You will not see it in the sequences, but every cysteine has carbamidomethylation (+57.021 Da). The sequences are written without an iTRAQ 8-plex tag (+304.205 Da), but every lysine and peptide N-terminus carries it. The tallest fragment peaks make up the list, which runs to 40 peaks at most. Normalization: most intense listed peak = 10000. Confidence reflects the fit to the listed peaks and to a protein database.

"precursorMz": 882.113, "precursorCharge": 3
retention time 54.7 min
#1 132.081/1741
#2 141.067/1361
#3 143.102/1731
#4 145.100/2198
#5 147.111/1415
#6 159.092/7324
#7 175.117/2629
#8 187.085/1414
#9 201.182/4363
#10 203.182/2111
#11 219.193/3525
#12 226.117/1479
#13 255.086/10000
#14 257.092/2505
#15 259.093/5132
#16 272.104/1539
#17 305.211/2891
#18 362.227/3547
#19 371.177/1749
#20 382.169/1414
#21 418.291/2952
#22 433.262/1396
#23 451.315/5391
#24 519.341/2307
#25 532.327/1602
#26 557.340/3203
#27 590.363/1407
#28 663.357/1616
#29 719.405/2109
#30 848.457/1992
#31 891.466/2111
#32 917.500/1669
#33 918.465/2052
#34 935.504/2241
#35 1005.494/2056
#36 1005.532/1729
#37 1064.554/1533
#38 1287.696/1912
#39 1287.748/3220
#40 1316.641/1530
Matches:
#1 TLAEESFFSWFGETEQK (confidence 90%)
Modifications: only the fixed ones | Chemical formula: C108[13C]14H178N26[15N]2O37 | Theoretical neutral mass: 2643.3318 Da | Intensity explained: 24% | Cleavages seen: 4 of 16 | Taxon: Arachis hypogaea | Residues whose order the peaks leave open: T1-L2, A3-E5, F7-Q16
Labelled peaks: 159.092 imm. W, 305.211 whole tag, 451.315 y1, 519.341 b2, 848.457 b5, 917.500 b6-H2O, 935.504 b6, 1064.554 b7-H2O

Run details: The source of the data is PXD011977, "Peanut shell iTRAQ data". The sample was obtained from Arachis hypogaea. Recorded for this sample: run type: fraction series; material: shell; extract: high-pH reversed-phase peptide fraction; itraq channels: mixed treatment conditions. The proteins had been digested by trypsin. The instrument was TripleTOF 5600.